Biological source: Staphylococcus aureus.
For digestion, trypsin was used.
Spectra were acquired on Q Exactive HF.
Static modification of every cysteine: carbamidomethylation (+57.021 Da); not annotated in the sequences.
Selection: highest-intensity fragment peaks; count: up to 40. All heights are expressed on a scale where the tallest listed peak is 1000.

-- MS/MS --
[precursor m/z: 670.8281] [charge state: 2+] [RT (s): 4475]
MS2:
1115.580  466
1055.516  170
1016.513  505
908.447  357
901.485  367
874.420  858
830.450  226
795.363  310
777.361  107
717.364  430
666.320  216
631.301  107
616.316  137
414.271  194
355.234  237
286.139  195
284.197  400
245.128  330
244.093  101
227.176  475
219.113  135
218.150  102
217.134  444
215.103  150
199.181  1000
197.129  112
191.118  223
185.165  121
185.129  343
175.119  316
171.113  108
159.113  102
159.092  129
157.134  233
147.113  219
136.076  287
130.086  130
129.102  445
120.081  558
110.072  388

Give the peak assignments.
175.119 is y1 | 666.320 is y5 | 795.363 is y6 | 908.447 is y7 | 1055.516 is y8 | 286.139 is b3 | 120.081 is immonium F

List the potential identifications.
TSPFIETFNER
Assignment confidence: 0.99

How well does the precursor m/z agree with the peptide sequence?
The theoretical m/z is 670.8277, which gives an error of +0.6 ppm.

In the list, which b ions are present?
b3.

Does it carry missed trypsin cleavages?
It has none.